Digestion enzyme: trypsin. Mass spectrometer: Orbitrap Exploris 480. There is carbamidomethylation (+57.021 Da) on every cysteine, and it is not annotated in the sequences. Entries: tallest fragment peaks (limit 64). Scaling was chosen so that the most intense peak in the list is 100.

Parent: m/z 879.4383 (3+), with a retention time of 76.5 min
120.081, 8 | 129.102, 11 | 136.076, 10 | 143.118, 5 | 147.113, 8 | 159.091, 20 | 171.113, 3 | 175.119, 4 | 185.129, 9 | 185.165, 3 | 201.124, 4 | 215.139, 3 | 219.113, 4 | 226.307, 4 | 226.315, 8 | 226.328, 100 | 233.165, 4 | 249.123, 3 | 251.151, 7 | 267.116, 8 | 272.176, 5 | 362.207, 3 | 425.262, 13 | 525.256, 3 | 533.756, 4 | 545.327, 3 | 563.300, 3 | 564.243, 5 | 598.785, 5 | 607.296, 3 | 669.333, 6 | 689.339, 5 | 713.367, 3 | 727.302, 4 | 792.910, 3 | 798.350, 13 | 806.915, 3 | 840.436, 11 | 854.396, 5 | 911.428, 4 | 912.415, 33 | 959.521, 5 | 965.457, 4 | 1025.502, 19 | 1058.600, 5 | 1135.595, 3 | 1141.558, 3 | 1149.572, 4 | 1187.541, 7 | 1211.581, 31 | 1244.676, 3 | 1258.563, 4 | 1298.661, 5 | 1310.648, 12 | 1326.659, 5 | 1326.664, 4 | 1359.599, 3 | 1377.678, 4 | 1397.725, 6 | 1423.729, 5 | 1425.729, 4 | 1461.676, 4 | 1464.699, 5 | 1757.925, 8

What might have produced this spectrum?
1. GIWHNDNKTFLVWINEEDHLR [99%]

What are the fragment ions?
- 120.08: immonium F
- 143.12: a2
- 159.09: immonium W
- 171.11: b2
- 175.12: y1
- 362.21: int TFL
- 425.26: y3
- 533.76: b9++
- 607.30: b10++
- 669.33: y5
- 713.37: b12++
- 912.42: y7
- 965.46: b8
- 1025.50: y8
- 1211.58: y9
- 1298.66: a11
- 1310.65: y10
- 1326.66: b11
- 1397.73: a12
- 1423.73: y11
- 1425.73: b12
Probably mixed in: YMSPMEAQEFGILDK [z=2] - y1 147.11, y5 545.33, y10 1149.57, y12 1377.68, y13 1464.70